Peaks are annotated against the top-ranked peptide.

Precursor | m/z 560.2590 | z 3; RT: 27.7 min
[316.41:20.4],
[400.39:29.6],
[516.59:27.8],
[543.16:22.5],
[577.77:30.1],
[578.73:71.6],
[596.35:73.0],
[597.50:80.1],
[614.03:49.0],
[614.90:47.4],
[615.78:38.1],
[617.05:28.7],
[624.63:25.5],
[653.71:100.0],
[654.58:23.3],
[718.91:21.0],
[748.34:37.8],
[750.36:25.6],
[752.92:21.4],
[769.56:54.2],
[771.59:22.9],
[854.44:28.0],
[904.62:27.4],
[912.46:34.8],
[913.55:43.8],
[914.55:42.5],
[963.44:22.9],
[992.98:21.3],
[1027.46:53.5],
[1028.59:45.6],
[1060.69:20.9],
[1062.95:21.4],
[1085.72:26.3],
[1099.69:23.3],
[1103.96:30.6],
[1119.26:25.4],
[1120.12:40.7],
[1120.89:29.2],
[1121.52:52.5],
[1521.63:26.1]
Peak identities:
ion	m/z
z5+	653.71
z10++	543.16
c5+	596.35
c9+	912.46
c10+ +D	1027.46
c14+	1521.63
Possible sequences: {"VGDC[+57.0215]M[+15.9949]GDSGDKPLRR": "90%"}
Calculated monoisotopic mass: 1677.7563 Da; Precursor error: -0.7 ppm; Backbone bonds with an ion: 4 of 14; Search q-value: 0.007; Residues whose order the peaks leave open: V1-M5, G6-G9, K11-R14

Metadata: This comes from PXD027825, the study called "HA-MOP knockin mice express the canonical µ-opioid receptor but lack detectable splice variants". The specimen is from Mus musculus. The sample: material: brain HA immunoprecipitate, HA-MOP gel band; genotype: HA-MOP knock-in (HA-tagged Oprm1); treatment: fentanyl; dose: 300 µg/kg i.p; time: 15 min; extract: anti-HA immunoprecipitation, in-gel tryptic digest. For digestion, trypsin was used. Peptides were fragmented with ETD and the spectra were recorded on LTQ Orbitrap Velos. Low-resolution MS/MS; allow 0.5 m/z on fragment masses.